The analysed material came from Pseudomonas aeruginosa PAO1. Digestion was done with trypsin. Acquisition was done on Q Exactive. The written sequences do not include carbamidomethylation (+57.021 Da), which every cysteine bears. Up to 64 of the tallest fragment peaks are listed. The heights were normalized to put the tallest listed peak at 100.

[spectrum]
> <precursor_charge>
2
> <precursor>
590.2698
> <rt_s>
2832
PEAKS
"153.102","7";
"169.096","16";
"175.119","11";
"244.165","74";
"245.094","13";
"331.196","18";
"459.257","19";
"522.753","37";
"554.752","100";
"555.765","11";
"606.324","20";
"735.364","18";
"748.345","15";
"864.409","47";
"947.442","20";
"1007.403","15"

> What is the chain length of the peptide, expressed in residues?
Its length is 11 residues.

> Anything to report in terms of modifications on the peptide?
Yes, it has oxidation on M3.

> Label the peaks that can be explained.
244.165 [y(2)+], 331.196 [y(3)+], 459.257 [y(5)+], 606.324 [y(6)+], 735.364 [y(7)+], 864.409 [y(8)+], 554.752 [y(10)++], 169.096 [b(2)+], 947.442 [y(9)-CH4SO+], 522.753 [y(10)-CH4SO++], 245.094 [internal PM[+15.9949]]

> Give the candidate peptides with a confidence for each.
APM[+15.9949]EEFGASPK
Probability correct: 99%

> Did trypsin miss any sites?
Zero.